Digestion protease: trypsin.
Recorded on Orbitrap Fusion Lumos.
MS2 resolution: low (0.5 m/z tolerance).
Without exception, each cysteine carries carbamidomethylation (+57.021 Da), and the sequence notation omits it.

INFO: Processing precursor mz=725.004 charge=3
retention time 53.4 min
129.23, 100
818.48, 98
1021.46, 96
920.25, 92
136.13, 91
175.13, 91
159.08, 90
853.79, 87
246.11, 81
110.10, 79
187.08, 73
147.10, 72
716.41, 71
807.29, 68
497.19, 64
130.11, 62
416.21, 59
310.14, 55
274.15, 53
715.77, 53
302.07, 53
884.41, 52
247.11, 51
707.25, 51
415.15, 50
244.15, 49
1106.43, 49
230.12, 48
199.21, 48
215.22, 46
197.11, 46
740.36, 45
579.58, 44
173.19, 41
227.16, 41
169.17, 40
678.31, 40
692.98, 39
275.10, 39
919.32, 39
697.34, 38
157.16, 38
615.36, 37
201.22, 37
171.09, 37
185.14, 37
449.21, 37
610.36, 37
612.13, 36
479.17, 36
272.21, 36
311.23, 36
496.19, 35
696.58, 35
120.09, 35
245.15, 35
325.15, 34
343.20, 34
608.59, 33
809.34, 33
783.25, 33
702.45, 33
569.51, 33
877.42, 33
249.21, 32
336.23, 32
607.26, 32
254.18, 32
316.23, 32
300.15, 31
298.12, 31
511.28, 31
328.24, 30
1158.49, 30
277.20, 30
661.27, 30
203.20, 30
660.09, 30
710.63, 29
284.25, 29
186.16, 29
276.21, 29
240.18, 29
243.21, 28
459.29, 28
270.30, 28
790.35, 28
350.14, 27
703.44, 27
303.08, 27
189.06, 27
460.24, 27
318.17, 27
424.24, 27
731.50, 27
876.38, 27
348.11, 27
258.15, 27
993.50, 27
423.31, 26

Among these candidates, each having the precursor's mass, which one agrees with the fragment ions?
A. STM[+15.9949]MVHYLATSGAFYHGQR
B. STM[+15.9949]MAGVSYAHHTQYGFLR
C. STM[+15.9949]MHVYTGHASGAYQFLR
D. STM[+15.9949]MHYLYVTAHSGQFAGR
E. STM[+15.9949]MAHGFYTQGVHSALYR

B, i.e. STM[+15.9949]MAGVSYAHHTQYGFLR. Series b and y, matched ions: 12 for A, 18 for B, 8 for C, 8 for D and 9 for E.

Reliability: 90%
Other possibilities: STMM[+15.9949]AGVSYAHHTQYGFLR: 5%
Peak annotations (top candidate): 110.10 -> imm(H), 120.09 -> imm(F), 136.13 -> imm(Y), 175.13 -> y(1)+, 189.06 -> b(2)+, 318.17 -> b(3)-H2O+, 615.36 -> y(10)++, 731.50 -> y(12)-H2O++, 740.36 -> y(12)++, 783.25 -> y(6)+, 790.35 -> y(13)++, 818.48 -> y(14)++, 853.79 -> y(15)++, 884.41 -> y(7)+, 919.32 -> y(16)++, 1021.46 -> y(8)+, 1158.49 -> y(9)+